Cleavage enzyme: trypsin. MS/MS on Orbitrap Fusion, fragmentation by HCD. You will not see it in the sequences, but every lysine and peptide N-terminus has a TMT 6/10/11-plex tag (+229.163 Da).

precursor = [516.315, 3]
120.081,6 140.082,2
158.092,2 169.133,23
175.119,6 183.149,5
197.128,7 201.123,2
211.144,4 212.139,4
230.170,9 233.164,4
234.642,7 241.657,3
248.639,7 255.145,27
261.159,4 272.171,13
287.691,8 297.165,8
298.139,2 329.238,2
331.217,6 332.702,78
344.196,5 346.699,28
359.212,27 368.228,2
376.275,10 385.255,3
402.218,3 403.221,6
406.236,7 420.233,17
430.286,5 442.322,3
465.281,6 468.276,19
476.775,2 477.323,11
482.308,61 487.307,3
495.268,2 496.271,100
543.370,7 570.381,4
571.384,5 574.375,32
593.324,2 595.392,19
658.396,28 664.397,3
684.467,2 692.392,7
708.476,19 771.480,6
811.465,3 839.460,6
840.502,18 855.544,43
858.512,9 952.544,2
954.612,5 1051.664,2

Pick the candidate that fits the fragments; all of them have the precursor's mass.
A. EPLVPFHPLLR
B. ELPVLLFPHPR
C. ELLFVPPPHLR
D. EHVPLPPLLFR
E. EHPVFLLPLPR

E, i.e. EHPVFLLPLPR. Series b and y, matched ions: 2 for A, 3 for B, 2 for C, 8 for D and 21 for E.

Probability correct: 0.99
Fragment assignments:
496.271	b2
482.308	y4
855.544	y7
346.699	b4²⁺
255.145	y2-NH3
359.212	b1
169.133	int(PV-CO)
708.476	y6
595.392	y5
468.276	a2
420.233	b5²⁺
272.171	y2
230.170	whole tag
297.165	b3²⁺
197.128	int(PV)
248.639	b2²⁺
692.392	b4
839.460	b5
465.281	y4-NH3
175.119	y1
120.081	immonium F
331.217	a1
954.612	y8
183.149	int(LP-CO)
344.196	int(PVF)
261.159	int(FL)
233.164	int(FL-CO)
211.144	int(LP)
385.255	y3
241.657	y4²⁺
664.397	a4
811.465	a5
593.324	b3
368.228	y3-NH3
952.544	b6
476.775	b6²⁺
158.092	y1-NH3
1051.664	y9